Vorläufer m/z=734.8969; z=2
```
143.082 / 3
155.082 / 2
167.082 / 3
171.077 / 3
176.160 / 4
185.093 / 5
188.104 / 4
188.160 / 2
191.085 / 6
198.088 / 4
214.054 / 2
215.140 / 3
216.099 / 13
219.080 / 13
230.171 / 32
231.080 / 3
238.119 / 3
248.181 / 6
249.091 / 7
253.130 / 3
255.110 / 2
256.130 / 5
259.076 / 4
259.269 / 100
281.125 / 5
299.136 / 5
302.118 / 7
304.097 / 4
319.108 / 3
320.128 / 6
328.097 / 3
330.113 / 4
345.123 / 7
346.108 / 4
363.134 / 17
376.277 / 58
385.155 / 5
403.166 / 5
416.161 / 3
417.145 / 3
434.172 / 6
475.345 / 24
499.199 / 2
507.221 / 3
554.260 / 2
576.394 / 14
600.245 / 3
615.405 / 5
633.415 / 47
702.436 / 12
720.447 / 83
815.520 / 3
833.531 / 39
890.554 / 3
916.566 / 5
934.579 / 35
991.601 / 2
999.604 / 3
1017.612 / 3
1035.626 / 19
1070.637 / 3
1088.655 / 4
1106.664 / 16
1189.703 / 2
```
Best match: NTM(ox)ATTLSGTVK(tmt), probability 0.99
Modifications: oxidation on M3 and a TMT 6/10/11-plex tag on K12; Calculated monoisotopic mass: 1467.7806 Da; Error: -0.9 ppm; Explained intensity: 72%; Cleavages seen: 10 of 11; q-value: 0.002; Protein: Oligopeptidase PepF (pepF, O31605); Residues: 296-307; Protein's organism: Bacillus subtilis; Order not shown by the fragments: N1-T2
Peak annotations:
m/z 720.447: y5
m/z 376.277: y1
m/z 633.415: y4
m/z 833.531: y6
m/z 934.579: y7
m/z 230.171: tag ion
m/z 475.345: y2
m/z 1035.626: y8
m/z 363.134: b3
m/z 1106.664: y9
m/z 576.394: y3
m/z 216.099: b2
m/z 219.080: internal-M(ox)A
m/z 702.436: y5-H2O
m/z 249.091: internal-TM(ox)
m/z 302.118: internal-TM(ox)A-H2O
m/z 345.123: b3-H2O
m/z 434.172: b4
m/z 320.128: internal-TM(ox)A
m/z 191.085: internal-M(ox)A-CO
m/z 916.566: y7-H2O
m/z 615.405: y4-H2O
m/z 299.136: b3-CH4SO
m/z 346.108: b3-NH3
m/z 188.104: a2
m/z 198.088: b2-H2O
m/z 1088.655: y9-H2O
m/z 815.520: y6-H2O
m/z 215.140: internal-TL
m/z 231.080: internal-TM(ox)-H2O
m/z 416.161: b4-H2O
m/z 1017.612: y8-H2O
m/z 417.145: b4-NH3
m/z 1189.703: y10-CH4SO

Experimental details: Sample source (organism): Bacillus subtilis PY79. The sample: strain: PY79; material: mature spores; extract: high pH reversed-phase peptide fraction; fraction: 3. Digestion of the proteins employed trypsin. Mass spectrometer used: Orbitrap Fusion.